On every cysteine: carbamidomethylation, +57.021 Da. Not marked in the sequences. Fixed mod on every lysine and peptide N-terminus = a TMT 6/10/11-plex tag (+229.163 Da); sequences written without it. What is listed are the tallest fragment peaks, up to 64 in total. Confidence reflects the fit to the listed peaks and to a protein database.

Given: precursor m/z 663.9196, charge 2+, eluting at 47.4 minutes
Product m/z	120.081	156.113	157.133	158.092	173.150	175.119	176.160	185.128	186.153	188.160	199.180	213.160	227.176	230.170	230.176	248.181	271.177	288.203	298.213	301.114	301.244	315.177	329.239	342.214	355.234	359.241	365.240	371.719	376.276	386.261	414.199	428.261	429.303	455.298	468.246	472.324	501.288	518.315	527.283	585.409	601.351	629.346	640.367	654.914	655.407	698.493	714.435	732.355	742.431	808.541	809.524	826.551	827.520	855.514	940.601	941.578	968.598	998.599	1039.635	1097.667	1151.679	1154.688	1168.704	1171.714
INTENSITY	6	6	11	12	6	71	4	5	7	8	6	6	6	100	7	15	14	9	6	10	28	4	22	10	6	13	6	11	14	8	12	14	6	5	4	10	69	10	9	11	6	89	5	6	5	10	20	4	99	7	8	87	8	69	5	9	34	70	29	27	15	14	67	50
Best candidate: VGDQILLAIR 99%
Theoretical neutral mass: 1325.8234 Da
Error: +1.0 ppm
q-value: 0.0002
Protein's organism: Rattus norvegicus
Neutral mass: 1325.825 Da
Interpreted peaks: 175.119: y1, 288.203: y2, 359.241: y3, 472.324: y4, 585.409: y5, 698.493: y6, 826.551: y7, 941.578: y8, 998.599: y9, 329.239: b1, 386.261: b2, 501.288: b3, 629.346: b4, 742.431: b5, 855.514: b6, 968.598: b7, 1039.635: b8, 158.092: y1-NH3, 271.177: y2-NH3, 342.214: y3-NH3, 455.298: y4-NH3, 809.524: y7-NH3, 301.244: a1, 601.351: a4, 714.435: a5, 827.520: a6, 940.601: a7, 654.914: prec-H2O++, 655.407: prec-NH3++, 157.133: LA-CO internal, 185.128: LA internal, 199.180: IL-CO internal, 227.176: IL internal, 298.213: LLA internal, 301.114: GDQ internal, 355.234: QIL internal, 414.199: GDQI internal, 230.170: cleaved tag

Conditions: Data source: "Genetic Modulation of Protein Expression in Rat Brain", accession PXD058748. The biological material was derived from Rattus norvegicus. Experimental condition: material: whole brain. Protease used: trypsin. Recorded with HCD fragmentation (instrument: Orbitrap Fusion).